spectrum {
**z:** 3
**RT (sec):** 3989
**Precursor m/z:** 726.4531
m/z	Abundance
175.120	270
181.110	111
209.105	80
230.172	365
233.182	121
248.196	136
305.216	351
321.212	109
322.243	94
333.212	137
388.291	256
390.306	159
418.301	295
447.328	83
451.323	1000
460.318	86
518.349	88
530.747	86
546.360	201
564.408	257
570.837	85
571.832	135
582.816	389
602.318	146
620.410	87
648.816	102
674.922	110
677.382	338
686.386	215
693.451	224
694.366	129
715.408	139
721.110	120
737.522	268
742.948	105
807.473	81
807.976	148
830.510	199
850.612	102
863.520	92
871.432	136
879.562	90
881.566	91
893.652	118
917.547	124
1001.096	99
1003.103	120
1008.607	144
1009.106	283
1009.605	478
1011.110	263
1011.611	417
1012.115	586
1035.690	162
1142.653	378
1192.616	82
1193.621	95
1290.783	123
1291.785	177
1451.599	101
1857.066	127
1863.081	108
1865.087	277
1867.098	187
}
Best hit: (+304.21)-LQGK(+304.21)PQSHELK(+304.21)
Certainty: secure, 99%
Molecular formula: C79[13C]21H168N20[15N]6O26
Calculated monoisotopic mass: 2176.3150 Da
Mass error: +10.3 ppm
Share of listed intensity explained: 32%
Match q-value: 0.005
Protein match: NudC domain-containing protein 3 (Nudcd3, Q8R1N4)
Residues: 318-328
Measured neutral mass: 2176.337 Da
Marked peaks:
451.323: y1 +K(+304.21)
564.408: y2 +L
693.451: y3 +E
830.510: y4 +H
917.547: y5 +S
1142.653: y7 +PQ
571.832: y7²⁺
418.301: b1 +(+304.21)-L
546.360: b2 +Q
1035.690: b4 +GK(+304.21)
518.349: b4²⁺
742.948: b8²⁺
807.473: b9²⁺ +E
807.976: y9-NH3²⁺
390.306: a1
305.216: tag ion

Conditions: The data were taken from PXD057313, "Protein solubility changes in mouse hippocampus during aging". organism=Mus musculus. The sample: run type: fraction series; material: hippocampus; fraction: 10. Peptides were produced with trypsin as the protease. Spectra from Orbitrap Exploris 480, fragmentation method HCD.